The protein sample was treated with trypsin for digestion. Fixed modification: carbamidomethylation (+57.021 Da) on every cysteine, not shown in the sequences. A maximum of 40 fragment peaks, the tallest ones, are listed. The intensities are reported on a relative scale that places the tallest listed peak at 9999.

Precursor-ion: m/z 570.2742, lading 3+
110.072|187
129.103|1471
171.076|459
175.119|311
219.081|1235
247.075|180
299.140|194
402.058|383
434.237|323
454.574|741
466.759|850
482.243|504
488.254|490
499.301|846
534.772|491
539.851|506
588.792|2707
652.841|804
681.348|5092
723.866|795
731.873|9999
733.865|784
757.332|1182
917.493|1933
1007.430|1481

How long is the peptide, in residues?
Residue count: 15.

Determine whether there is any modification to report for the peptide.
No modification to report.

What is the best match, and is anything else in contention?
- DMTGKEDNYRGPAVR	99%

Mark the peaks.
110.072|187 [n/a]
129.103|1471 [n/a]
171.076|459 [n/a]
175.119|311 [y1+]
219.081|1235 [a2+]
247.075|180 [b2+]
299.140|194 [n/a]
402.058|383 [n/a]
434.237|323 [n/a]
454.574|741 [n/a]
466.759|850 [y8++]
482.243|504 [n/a]
488.254|490 [y13+++]
499.301|846 [y5+]
534.772|491 [n/a]
539.851|506 [n/a]
588.792|2707 [y10++]
652.841|804 [y11++]
681.348|5092 [y12++]
723.866|795 [n/a]
731.873|9999 [y13++]
733.865|784 [n/a]
757.332|1182 [n/a]
917.493|1933 [n/a]
1007.430|1481 [n/a]